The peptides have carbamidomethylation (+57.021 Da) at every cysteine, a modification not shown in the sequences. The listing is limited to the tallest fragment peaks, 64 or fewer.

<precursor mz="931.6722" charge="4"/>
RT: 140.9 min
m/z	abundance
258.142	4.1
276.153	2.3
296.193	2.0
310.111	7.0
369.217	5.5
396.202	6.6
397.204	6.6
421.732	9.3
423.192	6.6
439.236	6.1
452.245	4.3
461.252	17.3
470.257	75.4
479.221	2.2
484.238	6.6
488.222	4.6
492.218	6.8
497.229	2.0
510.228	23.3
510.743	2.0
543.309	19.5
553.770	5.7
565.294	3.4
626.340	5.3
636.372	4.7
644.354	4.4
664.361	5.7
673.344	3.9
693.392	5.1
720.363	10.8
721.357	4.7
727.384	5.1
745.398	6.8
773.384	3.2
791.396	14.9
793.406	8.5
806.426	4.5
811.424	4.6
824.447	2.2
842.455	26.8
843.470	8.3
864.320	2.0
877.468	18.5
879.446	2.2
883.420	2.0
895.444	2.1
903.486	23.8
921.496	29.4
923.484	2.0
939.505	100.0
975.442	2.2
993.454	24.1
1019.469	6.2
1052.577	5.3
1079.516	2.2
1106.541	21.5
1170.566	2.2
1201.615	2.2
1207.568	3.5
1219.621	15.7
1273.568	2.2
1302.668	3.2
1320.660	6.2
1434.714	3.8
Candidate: GHDLSPLASDILTNTS[Phospho]GSMDEGDDYLPPTTPAVEK (0.30); alternatively GHDLSPLASDILTNTSGS[Phospho]MDEGDDYLPPTTPAVEK (0.30); alternatively GHDLSPLASDILTNT[Phospho]SGSMDEGDDYLPPTTPAVEK (0.15); alternatively GHDLSPLASDILTNTSGSMDEGDDY[Phospho]LPPTTPAVEK (0.10)
Too few site-determining ions to place the modification firmly.
Precursor neutral mass: 3722.660 Da
Identified fragments under the best match:
ion	m/z
y9	939.505
y9++	470.257
y9-H2O	921.496
y8	842.455
b10	993.454
b5	510.228
b11	1106.541
y5	543.309
y9-H2O++	461.252
b12	1219.621
b8	791.396
b7	720.363
y8++	421.732
b3	310.111
y7	745.398
b5-H2O	492.218
int. PPTT	397.204
int. PLASD	484.238
b4	423.192
b8++	396.202
b13	1320.660
b11++	553.770
y10	1052.577
y6-H2O	626.340
y7-H2O	727.384
b10-H2O++	488.222
y6	644.354
y2-H2O	258.142
b14	1434.714
int. PPTTPA	565.294
b8-H2O	773.384
b13-H2O	1302.668
y2	276.153
y8-H2O	824.447
b12-H2O	1201.615
b10-H2O	975.442
b10++	497.229

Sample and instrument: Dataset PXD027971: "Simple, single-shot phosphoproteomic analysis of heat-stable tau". Species in the dataset: Macaca mulatta and Rattus norvegicus. Heat-stable (boiled, high salt, beta-mercaptoethanol) brain lysate; DTT or TCEP reduction, iodoacetamide alkylation, trypsin digestion, C18 desalting; total or TiO2-enriched phosphopeptides; nanoAcquity C18 140 min gradient, Q Exactive Plus, top-20 DDA HCD. Peptides were produced with trypsin as the protease.